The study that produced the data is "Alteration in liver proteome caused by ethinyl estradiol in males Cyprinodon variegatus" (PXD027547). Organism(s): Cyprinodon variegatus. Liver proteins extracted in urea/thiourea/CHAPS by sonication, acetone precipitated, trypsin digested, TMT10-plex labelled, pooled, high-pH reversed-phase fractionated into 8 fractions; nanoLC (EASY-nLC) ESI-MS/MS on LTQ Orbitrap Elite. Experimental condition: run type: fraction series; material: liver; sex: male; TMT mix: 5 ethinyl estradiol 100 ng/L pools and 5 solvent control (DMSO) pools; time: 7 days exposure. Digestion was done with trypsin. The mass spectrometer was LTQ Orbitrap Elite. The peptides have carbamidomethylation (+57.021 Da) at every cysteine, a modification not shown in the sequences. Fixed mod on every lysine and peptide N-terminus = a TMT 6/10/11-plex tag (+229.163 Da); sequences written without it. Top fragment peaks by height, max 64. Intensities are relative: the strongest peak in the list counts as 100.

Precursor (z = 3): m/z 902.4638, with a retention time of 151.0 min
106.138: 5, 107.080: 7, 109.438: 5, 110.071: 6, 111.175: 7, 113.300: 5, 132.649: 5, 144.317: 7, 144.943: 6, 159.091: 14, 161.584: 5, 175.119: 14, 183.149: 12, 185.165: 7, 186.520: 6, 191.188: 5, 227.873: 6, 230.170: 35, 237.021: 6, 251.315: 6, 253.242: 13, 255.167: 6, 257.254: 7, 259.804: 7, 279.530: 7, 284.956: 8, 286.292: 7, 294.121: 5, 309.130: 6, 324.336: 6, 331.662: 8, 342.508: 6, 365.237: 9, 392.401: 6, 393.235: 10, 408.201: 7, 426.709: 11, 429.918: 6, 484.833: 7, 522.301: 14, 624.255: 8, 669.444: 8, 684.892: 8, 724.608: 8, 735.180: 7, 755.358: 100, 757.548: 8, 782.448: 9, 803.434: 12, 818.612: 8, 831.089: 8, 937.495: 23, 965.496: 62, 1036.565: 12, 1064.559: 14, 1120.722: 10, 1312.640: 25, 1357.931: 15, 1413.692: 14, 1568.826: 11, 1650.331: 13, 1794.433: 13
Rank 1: YMSSGPLVVMVWEGHNVVQTSR [0.90]
Backbone bonds with an ion: 7 of 21; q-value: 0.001
Explained peaks: 110.071 is H immonium; 159.091 is W immonium; 175.119 is y1; 230.170 is intact tag; 309.130 is GHN internal; 365.237 is a1; 393.235 is b1; 408.201 is GHNV internal; 755.358 is b5; 803.434 is y7; 937.495 is a7; 965.496 is b7; 1036.565 is a8; 1064.559 is b8; 1312.640 is y11